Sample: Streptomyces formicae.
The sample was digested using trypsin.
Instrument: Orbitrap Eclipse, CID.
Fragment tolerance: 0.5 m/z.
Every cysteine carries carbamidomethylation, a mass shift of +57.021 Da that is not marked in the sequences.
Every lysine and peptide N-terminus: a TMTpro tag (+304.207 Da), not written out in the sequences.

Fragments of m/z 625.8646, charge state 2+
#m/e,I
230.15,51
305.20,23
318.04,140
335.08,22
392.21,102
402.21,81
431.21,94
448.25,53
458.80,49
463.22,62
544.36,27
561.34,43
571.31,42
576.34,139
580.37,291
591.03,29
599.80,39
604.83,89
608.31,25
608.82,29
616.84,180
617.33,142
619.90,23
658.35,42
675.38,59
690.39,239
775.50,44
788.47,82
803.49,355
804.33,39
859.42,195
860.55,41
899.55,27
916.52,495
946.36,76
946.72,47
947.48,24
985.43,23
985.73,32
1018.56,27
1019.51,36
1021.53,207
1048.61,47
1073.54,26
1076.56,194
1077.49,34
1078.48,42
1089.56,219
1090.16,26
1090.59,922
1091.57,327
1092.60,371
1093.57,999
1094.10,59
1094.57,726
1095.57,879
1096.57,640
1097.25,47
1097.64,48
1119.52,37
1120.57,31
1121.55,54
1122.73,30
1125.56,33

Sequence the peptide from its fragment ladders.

The precursor ion (m/z 625.8646, charge 2+) has a neutral mass of 1249.715 Da.

y series, C-terminal residue first, counted from water plus a proton (19.018):
y2 335.08: +316.06 = a mass that would fit C(+57.02) + R
y3 448.25: +113.17 = L/I
y4 561.34: +113.09 = L/I
y5 675.38: +114.04 = N
y6 788.47: +113.09 = L/I
y7 859.42: +70.95 = A
Between the last y ion and the whole peptide (MH+): 391.30 = S with the terminal +304.21

b-ion ladder, read starting at the N-terminus, from a single proton (1.007):
b1 392.21: +391.20 = S with the terminal +304.21
b2 463.22: +71.01 = A
b3 576.34: +113.12 = L/I
b4 690.39: +114.05 = N
b5 803.49: +113.10 = L/I
b6 916.52: +113.03 = L/I
b7 1076.56: +160.04 = C(+57.02)
Subtract the last b ion from the whole peptide (MH+, less water): 156.15 = R

Matched to SALNILCR, 1249.714 Da calc. The steps do not tell L from I, so the letters chosen there are not shown by the ladders.

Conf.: 0.99
Interpreted peaks: y(2) +CR = 335.08; y(3) +L = 448.25; y(4) +I = 561.34; y(5) +N = 675.38; y(6) +L = 788.47; y(7) +A = 859.42; b(1) +S = 392.21; b(2) +A = 463.22; b(3) +L = 576.34; b(4) +N = 690.39; b(5) +I = 803.49; b(6) +L = 916.52; b(7) +C = 1076.56; y(2)-NH3 = 318.04; y(3)-NH3 = 431.21; y(4)-NH3 = 544.36; y(5)-NH3 = 658.35; b(6)-NH3 = 899.55; a(5) = 775.50; a(7) = 1048.61; precursor-H2O++ = 616.84; b(5) M+1 = 804.33; y(7) M+1 = 860.55; b(7) M+1 = 1077.49